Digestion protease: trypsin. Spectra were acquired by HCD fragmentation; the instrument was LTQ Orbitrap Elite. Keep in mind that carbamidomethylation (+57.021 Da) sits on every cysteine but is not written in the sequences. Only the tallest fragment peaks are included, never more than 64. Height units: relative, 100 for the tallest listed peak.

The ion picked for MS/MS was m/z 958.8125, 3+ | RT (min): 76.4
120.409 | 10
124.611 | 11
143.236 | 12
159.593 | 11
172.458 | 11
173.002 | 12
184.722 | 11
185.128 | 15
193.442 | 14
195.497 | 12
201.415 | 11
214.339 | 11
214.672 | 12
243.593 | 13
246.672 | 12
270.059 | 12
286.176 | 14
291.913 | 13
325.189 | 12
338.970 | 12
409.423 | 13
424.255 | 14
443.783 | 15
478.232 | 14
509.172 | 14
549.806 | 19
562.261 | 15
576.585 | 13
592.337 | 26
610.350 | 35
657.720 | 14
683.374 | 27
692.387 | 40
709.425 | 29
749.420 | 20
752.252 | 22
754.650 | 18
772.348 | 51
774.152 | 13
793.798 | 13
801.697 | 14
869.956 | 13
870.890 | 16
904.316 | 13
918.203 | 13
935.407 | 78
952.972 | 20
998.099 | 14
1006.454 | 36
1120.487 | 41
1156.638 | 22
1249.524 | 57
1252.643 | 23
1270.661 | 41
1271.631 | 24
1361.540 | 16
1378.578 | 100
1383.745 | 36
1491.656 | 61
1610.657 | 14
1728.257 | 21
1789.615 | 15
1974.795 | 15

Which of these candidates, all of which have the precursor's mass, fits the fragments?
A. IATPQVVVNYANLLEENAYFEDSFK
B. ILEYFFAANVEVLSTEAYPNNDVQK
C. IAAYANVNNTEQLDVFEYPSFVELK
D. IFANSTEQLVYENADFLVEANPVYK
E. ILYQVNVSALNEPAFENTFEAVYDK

IATPQVVVNYANLLEENAYFEDSFK, candidate A.

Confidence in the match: 99%
Assignments: 185.128 (b2) | 286.176 (b3) | 424.255 (int PQVV) | 478.232 (y4-H2O) | 592.337 (b6-H2O) | 610.350 (b6) | 692.387 (b7-NH3) | 709.425 (b7) | 772.348 (y6) | 935.407 (y7) | 1006.454 (y8) | 1120.487 (y9) | 1156.638 (b11) | 1249.524 (y10) | 1270.661 (b12) | 1361.540 (y11-NH3) | 1378.578 (y11) | 1383.745 (b13) | 1491.656 (y12)